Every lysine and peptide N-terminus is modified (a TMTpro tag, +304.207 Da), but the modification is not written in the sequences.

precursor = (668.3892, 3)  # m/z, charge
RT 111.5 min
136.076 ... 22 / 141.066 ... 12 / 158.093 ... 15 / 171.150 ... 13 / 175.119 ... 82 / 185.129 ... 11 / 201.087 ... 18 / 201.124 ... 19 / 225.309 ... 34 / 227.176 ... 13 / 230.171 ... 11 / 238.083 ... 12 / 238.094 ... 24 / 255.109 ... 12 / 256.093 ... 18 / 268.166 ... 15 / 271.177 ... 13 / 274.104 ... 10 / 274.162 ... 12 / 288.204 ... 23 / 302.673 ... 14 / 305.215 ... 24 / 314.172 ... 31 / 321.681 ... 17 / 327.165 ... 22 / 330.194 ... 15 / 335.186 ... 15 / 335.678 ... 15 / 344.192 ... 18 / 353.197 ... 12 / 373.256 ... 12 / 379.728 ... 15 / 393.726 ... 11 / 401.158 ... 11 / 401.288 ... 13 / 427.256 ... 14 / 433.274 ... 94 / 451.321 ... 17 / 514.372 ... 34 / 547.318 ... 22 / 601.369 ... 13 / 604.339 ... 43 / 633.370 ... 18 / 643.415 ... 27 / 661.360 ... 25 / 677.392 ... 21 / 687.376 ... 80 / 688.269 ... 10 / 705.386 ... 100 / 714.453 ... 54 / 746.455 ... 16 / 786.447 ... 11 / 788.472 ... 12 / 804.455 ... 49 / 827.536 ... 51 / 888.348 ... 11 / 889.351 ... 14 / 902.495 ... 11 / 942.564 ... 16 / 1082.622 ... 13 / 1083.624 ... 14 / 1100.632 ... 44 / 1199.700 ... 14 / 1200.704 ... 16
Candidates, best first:
- QNGTVVGTDIAELLLR: 99%
Formula: C81[13C]7H152N22[15N]2O28
Theoretical neutral mass: 2002.1383 Da
Precursor mass error: +3.7 ppm
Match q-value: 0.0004
Matched peaks:
136.076 ... 22 ? / 141.066 ... 12 ? / 158.093 ... 15 y1-NH3 / 171.150 ... 13 ? / 175.119 ... 82 y1 / 185.129 ... 11 IA internal / 201.087 ... 18 AE internal / 201.124 ... 19 TV internal / 225.309 ... 34 ? / 227.176 ... 13 LL internal / 230.171 ... 11 ? / 238.083 ... 12 ? / 238.094 ... 24 ? / 255.109 ... 12 ? / 256.093 ... 18 GTD-H2O internal / 268.166 ... 15 ? / 271.177 ... 13 y2-NH3 / 274.104 ... 10 GTD internal / 274.162 ... 12 ? / 288.204 ... 23 y2 / 302.673 ... 14 ? / 305.215 ... 24 intact tag / 314.172 ... 31 IAE internal / 321.681 ... 17 ? / 327.165 ... 22 ? / 330.194 ... 15 ? / 335.186 ... 15 ? / 335.678 ... 15 ? / 344.192 ... 18 ? / 353.197 ... 12 ? / 373.256 ... 12 ? / 379.728 ... 15 ? / 393.726 ... 11 ? / 401.158 ... 11 ? / 401.288 ... 13 y3 / 427.256 ... 14 IAEL internal / 433.274 ... 94 b1 / 451.321 ... 17 ? / 514.372 ... 34 y4 / 547.318 ... 22 b2 / 601.369 ... 13 ? / 604.339 ... 43 b3 / 633.370 ... 18 ? / 643.415 ... 27 y5 / 661.360 ... 25 ? / 677.392 ... 21 a4 / 687.376 ... 80 b4-H2O / 688.269 ... 10 ? / 705.386 ... 100 b4 / 714.453 ... 54 y6 / 746.455 ... 16 ? / 786.447 ... 11 b5-H2O / 788.472 ... 12 ? / 804.455 ... 49 b5 / 827.536 ... 51 y7 / 888.348 ... 11 ? / 889.351 ... 14 ? / 902.495 ... 11 ? / 942.564 ... 16 y8 / 1082.622 ... 13 y10-H2O / 1083.624 ... 14 y10-H2O isotope / 1100.632 ... 44 y10 / 1199.700 ... 14 y11 / 1200.704 ... 16 y11 isotope

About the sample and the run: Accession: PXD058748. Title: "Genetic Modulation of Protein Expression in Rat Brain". Derived from Rattus norvegicus. Recorded for this sample: material: whole brain. Digestion enzyme: trypsin. The fragmentation method was HCD, and the measurements were made on Orbitrap Fusion.